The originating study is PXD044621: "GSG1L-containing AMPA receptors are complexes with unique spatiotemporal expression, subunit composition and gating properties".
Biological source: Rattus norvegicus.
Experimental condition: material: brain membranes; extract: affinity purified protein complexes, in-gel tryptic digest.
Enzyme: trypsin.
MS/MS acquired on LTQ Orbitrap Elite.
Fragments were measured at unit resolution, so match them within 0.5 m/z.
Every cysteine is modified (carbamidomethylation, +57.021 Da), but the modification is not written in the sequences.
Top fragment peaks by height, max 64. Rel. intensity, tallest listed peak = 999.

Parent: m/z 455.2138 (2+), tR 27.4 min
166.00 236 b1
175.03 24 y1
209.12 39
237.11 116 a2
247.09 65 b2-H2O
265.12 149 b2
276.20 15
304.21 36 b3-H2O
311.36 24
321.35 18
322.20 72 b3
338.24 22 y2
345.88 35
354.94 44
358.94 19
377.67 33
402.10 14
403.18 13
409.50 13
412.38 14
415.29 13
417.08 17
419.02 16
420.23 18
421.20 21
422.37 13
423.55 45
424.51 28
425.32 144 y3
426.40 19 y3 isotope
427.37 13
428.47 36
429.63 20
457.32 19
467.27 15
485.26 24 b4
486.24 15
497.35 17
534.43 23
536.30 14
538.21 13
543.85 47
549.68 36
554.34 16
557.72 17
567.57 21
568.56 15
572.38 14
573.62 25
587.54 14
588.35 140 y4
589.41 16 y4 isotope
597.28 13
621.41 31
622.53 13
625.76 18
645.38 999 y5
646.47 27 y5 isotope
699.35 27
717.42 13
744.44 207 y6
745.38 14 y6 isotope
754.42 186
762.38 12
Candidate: [Formyl]-HVGYSYR 0.85
Modified residues: formylation on the N-terminus; Cleavages seen: 6 of 6; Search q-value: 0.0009; From protein: Glutamate receptor 1 (Gria1, P19490); Location: 449-455; Protein's organism: Rattus norvegicus; Precursor neutral mass: 908.413 Da; Order taken from the database: none